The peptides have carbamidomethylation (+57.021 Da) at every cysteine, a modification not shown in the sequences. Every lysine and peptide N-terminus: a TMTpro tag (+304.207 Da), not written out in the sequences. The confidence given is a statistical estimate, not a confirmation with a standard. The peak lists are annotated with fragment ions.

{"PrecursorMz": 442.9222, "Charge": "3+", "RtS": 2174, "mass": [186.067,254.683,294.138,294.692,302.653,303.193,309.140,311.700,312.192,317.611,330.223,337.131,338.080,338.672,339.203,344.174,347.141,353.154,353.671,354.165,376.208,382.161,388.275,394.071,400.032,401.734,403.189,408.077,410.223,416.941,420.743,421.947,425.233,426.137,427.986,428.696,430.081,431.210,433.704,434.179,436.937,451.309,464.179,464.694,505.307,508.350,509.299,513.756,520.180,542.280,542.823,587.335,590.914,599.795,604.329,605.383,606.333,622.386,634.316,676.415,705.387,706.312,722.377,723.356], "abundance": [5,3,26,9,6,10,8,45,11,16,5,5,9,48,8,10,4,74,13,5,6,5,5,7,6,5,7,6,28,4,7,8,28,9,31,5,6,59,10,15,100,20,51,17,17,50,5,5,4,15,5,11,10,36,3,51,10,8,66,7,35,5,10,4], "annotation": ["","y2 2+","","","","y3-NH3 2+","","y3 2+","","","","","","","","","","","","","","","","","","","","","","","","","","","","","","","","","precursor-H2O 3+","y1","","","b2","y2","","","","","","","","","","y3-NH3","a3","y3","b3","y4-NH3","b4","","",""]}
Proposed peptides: {"AEEANGK": "moderate", "GDDLNGK": "very low"}
Precursor neutral mass: 1325.745 Da

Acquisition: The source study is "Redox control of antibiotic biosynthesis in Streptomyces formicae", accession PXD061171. The sample originates from Streptomyces formicae. Sample conditions: material: whole-cell biomass; medium: SFM agar; time: 5 days growth. Peptides were produced with trypsin as the protease. Instrument: Orbitrap Eclipse (fragmentation by CID).